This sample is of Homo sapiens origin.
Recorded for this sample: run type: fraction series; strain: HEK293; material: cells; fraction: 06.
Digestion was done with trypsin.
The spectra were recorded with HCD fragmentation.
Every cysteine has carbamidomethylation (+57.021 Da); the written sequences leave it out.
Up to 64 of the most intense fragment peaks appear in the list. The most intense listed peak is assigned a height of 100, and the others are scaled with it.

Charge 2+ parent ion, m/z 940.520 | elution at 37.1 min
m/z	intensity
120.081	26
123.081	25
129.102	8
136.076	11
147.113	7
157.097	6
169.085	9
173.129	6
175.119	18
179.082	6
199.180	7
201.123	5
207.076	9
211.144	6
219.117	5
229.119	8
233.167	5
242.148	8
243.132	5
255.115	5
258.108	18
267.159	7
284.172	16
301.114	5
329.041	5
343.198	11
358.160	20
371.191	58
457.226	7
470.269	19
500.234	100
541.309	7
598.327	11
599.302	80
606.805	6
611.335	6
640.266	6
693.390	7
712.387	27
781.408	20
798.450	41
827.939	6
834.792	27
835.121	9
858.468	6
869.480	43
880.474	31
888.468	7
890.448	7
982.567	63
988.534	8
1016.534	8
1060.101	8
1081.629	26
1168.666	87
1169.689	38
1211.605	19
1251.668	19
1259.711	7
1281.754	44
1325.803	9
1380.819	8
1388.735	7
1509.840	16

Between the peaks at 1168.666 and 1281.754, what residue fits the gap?
With a residue mass of 113.084, leucine or isoleucine (L/I) matches the gap of 113.088.

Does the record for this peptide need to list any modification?
Yes, the peptide carries carbamylation on the N-terminus.

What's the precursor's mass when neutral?
1879.025 Da, calculated as (m/z − 1.00728) × 2.

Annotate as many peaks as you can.
147.113 (y1 +K); 284.172 (y2 +H); 470.269 (y4 +SV); 541.309 (y5 +A); 598.327 (y6 +G); 798.450 (y8 +SL); 869.480 (y9 +A); 982.567 (y10 +L); 1081.629 (y11 +V); 1168.666 (y12 +S); 1281.754 (y13 +L); 1380.819 (y14 +V); 258.108 (b2 +[Carbamyl]-VD); 371.191 (b3 +I); 500.234 (b4 +E); 599.302 (b5 +V); 712.387 (b6 +L); 129.102 (y1-H2O); 781.408 (b7-H2O); 880.474 (b8-H2O); 858.468 (b17-H2O(2+)); 343.198 (a3); 173.129 (LS-CO internal); 201.123 (LS internal); 229.119 (DI internal); 242.148 (LGA internal); 243.132 (IE internal); 358.160 (DIE internal); 457.226 (DIEV internal)

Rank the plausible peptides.
[Carbamyl]-VDIEVLSVLASLGASVHK (strong)

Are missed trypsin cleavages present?
No missed cleavages.

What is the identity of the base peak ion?
You are looking at b4 at m/z 500.234, which corresponds to the first 4 residues (VDIE), charge 1+.

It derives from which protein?
Adenylosuccinate lyase (ADSL, P30566), residues 247 to 264.

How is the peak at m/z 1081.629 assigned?
That's y11 at m/z 1081.629, in other words the last 11 residues (VLASLGASVHK), charge 1+.